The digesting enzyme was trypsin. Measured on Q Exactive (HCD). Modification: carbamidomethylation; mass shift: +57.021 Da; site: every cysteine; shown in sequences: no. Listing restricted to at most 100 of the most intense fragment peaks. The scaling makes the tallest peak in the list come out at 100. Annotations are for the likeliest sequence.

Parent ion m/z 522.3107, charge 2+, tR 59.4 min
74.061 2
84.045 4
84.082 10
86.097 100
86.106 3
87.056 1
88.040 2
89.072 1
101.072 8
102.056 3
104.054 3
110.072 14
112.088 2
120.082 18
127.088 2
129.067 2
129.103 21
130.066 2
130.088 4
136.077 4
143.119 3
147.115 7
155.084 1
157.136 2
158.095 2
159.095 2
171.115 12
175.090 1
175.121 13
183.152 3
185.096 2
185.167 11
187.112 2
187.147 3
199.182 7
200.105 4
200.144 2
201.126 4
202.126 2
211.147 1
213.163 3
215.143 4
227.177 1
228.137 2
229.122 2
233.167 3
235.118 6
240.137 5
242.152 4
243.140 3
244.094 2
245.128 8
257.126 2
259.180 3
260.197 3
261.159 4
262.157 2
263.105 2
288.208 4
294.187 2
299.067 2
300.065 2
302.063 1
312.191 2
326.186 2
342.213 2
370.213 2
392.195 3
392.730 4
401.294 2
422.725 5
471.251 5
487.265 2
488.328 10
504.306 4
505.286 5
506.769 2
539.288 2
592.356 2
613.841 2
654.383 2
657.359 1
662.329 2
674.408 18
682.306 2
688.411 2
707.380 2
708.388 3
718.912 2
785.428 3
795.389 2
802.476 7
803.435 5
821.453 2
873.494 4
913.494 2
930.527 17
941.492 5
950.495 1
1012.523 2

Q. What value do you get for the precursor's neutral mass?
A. Neutral mass: 1042.607 Da; formula: (m/z − 1.00728) × 2.

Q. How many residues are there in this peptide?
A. It contains 9 residues.

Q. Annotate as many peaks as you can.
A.
175.121 y1 +R
288.208 y2 +L
401.294 y3 +I
488.328 y4 +S
674.408 y5 +W
802.476 y6 +Q
873.494 y7 +A
930.527 y8 +G
171.115 b2 +IG
242.152 b3 +A
370.213 b4 +Q
158.095 y1-NH3
785.428 y6-NH3
392.730 y6-H2O 2+
913.494 y8-NH3
143.119 a2
129.067 GA internal
199.182 IL-CO internal
200.105 AQ internal
201.126 SI internal
227.177 IL internal
257.126 GAQ internal
84.045 Imm-Q-NH3
86.097 Imm-L/I
101.072 Imm-Q
112.088 Imm-R-NH3
159.095 Imm-W

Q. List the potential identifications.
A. IGAQWSILR, 0.99

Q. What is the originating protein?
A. 26S proteasome non-ATPase regulatory subunit 8 (PSMD8, P48556), residues 150 to 158.

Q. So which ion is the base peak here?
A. The m/z 86.097 peak is Imm-L/I, meaning the immonium ion of leucine or isoleucine.

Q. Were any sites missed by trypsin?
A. It has none.